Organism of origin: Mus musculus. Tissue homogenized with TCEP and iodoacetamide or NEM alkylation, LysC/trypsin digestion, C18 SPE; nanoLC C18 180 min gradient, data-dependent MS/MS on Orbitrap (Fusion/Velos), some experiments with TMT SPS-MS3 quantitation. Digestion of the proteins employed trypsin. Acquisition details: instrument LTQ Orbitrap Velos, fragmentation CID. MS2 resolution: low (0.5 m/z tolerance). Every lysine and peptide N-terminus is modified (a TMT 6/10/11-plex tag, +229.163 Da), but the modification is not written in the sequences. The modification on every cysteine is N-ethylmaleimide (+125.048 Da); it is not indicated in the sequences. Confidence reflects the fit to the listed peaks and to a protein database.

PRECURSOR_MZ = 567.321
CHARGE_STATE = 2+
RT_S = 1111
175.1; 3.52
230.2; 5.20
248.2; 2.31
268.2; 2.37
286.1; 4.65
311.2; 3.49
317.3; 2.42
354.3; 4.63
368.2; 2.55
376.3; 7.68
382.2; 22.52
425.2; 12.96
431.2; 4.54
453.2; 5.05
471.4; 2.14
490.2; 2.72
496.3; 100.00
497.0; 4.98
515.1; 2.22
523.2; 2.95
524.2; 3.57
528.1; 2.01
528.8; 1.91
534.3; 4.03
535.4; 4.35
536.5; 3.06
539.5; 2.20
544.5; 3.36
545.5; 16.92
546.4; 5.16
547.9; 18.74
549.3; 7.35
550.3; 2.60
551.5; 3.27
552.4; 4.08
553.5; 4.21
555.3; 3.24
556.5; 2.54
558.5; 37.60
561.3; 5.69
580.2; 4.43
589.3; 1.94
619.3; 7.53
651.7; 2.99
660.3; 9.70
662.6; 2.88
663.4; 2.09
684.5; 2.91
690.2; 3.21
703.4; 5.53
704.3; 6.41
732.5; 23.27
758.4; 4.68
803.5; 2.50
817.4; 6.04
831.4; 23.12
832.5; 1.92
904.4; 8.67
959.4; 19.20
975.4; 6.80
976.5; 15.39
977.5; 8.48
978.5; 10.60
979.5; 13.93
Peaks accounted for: 175.1 = y1 +R, 703.4 = y6, 817.4 = y7 +N, 317.3 = b1 +S, 431.2 = b2 +N, 619.3 = b4 +MG, 732.5 = b5 +L, 831.4 = b6 +V, 959.4 = b7 +Q, 286.1 = y2-NH3, 555.3 = y5-NH3, 534.3 = a3, 704.3 = a5, 803.5 = a6, 558.5 = precursor-H2O²⁺, 832.5 = b6+i
Assignment: SNMGLVQR
Conf.: secure
Modified residues: only the fixed ones | Share of listed intensity explained: 29% | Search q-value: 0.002 | Source protein: H(+)/Cl(-) exchange transporter 7 (Clcn7, O70496) | Residues: 695-702 | Organism: Mus musculus | Precursor neutral mass: 1132.627 Da | Order not shown by the fragments: M3-G4